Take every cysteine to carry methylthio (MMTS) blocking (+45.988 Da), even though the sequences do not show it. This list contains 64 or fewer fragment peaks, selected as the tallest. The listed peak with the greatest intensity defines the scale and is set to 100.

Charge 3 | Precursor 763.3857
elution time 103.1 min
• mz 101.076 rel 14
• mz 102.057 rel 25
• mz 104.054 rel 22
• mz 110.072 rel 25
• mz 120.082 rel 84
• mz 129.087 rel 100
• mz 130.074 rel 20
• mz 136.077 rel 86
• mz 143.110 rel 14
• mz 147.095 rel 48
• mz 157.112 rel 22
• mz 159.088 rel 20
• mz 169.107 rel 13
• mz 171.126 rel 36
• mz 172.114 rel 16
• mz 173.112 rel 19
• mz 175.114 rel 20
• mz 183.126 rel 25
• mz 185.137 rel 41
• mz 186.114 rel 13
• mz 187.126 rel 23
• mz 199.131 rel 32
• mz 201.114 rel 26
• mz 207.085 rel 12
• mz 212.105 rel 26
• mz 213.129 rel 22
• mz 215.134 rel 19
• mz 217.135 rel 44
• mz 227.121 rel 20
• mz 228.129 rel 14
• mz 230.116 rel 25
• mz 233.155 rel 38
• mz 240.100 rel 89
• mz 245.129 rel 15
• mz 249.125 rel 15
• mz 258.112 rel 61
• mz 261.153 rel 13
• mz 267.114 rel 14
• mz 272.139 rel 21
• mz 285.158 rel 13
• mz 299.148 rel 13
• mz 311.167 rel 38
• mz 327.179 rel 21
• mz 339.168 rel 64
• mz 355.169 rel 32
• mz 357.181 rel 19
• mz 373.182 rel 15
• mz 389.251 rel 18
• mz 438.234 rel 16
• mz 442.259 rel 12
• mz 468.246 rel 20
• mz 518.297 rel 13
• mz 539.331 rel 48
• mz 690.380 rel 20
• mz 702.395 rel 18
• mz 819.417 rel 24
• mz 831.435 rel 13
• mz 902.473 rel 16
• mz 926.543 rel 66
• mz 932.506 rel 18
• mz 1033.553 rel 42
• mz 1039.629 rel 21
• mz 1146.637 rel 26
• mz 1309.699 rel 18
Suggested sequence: EQVVAGTMYYITLEATEGGKK - 99%
Chemical formula: C101H162N24O34S; Theoretical neutral mass: 2287.1406 Da; Bond coverage: 10 of 20; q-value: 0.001; From protein: Cysteine proteinase inhibitor (KY290_000369, A0ABQ7WJ42); Protein positions: 48-68; Taxon: Solanum tuberosum; Order taken from the database: E1-Q2, V4-Y9, A15-T16, G18-K21
Annotation: y(4) (389.25) | y(5) +E (518.30) | y(7) +AT (690.38) | y(8) +E (819.42) | y(9) +L (932.51) | y(10) +T (1033.55) | y(11) +I (1146.64) | y(12) +Y (1309.70) | b(2) +EQ (258.11) | b(3) +V (357.18) | b(2)-H2O (240.10) | b(3)-H2O (339.17) | b(4)-H2O (438.23) | a(1) (102.06) | a(2) (230.12) | imm. M (104.05) | imm. Y (136.08)

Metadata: Species of origin: Solanum tuberosum. The sample: material: tuber tissue. The peptides result from digestion with trypsin. Run on Q Exactive.